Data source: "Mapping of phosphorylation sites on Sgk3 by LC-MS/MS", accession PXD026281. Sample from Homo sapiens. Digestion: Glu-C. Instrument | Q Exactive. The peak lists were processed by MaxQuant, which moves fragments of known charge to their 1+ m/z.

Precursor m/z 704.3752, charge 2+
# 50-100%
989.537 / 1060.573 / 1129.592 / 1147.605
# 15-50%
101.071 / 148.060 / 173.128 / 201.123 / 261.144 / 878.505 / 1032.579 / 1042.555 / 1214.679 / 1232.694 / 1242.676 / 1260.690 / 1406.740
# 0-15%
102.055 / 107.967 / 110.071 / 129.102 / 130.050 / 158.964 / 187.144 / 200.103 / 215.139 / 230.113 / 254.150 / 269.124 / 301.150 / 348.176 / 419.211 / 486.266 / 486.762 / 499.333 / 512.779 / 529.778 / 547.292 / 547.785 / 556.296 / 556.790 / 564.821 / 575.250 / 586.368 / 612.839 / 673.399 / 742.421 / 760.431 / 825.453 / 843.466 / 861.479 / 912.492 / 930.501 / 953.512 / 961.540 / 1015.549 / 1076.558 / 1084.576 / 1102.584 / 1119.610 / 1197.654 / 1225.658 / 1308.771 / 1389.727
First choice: KRTLSSSTQASIE (confidence 0.50); else KRTLSSSTQASLE (confidence 0.50)
Mass alone cannot separate the I and L versions.
Peak labels, assuming the first: b11-18 at 1129.592, b11 at 1147.605, b10 at 1060.573, b9 at 989.537, y2 at 261.144, y1 at 148.060, b12-18 at 1242.676, LS internal at 201.123, b12 at 1260.690, a10 at 1032.579, LS-28 internal at 173.128, b10-18 at 1042.555, a12 at 1232.694, Imm-Q at 101.071, b8-18 at 843.466, a11 at 1119.610, b9-18^2+ at 486.266, b8 at 861.479, TQ internal at 230.113, a9 at 961.540, b9-17^2+ at 486.762, b7-18 at 742.421, b4 at 499.333, y3 at 348.176, b7 at 760.431, b6 at 673.399, b5 at 586.368, QA internal at 200.103, y1-18 at 130.050, TL-28 internal at 187.144, TQA internal at 301.150, y4 at 419.211, Imm-E at 102.055, TL internal at 215.139